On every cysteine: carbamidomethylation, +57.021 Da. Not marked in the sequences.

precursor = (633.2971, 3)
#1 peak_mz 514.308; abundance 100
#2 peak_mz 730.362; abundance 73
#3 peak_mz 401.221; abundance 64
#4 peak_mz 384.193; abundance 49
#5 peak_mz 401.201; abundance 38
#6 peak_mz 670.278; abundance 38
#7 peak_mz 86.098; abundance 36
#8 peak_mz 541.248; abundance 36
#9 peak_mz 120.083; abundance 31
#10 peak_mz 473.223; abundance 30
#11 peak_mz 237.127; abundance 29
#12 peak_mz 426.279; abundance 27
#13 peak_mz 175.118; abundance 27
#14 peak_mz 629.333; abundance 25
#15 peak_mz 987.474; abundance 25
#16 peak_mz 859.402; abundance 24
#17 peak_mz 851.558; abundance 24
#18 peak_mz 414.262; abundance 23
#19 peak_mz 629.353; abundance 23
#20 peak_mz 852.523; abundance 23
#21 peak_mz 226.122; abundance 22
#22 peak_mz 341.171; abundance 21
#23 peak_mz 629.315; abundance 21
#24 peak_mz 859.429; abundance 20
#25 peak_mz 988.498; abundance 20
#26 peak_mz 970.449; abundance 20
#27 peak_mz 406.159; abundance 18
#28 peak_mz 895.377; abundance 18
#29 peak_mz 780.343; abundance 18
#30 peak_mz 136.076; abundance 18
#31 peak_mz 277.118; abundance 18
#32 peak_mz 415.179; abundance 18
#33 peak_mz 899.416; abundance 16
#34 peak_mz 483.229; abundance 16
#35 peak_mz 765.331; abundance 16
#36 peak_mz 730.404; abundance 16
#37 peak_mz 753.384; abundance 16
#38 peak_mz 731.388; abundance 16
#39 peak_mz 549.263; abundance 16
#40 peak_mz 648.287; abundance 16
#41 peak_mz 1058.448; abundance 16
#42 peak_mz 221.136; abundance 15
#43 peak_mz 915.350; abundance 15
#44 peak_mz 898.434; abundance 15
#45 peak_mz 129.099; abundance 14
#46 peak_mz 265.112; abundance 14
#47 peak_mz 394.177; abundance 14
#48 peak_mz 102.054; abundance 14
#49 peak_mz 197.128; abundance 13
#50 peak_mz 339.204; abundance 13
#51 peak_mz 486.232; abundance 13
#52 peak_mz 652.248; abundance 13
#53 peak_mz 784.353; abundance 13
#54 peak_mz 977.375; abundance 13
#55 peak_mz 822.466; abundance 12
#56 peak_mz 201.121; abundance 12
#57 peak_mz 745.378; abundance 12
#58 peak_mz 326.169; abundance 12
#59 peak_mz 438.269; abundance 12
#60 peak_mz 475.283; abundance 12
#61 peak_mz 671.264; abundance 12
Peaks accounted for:
m/z 86.098: imm(L/I)
m/z 102.054: imm(E)
m/z 120.083: imm(F)
m/z 136.076: imm(Y)
m/z 175.118: y1
m/z 237.127: a2
m/z 384.193: a3
m/z 394.177: b3-H2O
m/z 401.221: y3
m/z 514.308: y4
m/z 549.263: y9-H2O²⁺
m/z 629.333: y5
m/z 670.278: b5
m/z 730.362: y6
m/z 765.331: b6-H2O
m/z 859.402: y14-NH3²⁺
m/z 859.429: y7
m/z 970.449: y8-NH3
m/z 987.474: y8
Best hit: YTFEEIQQETDIPER [99%]
Mods: none
Calculated monoisotopic mass: 1896.8741 Da
Precursor error: -2.5 ppm
Cleavages seen: 8 of 14
Stretches of unproven order: Y1-E5, I6-Q7, P13-E14

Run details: The biological material was derived from Homo sapiens. Conditions of this sample: material: induced pluripotent stem cells; strain: 32R1-P32. Protease: trypsin. Acquired on TripleTOF 5600.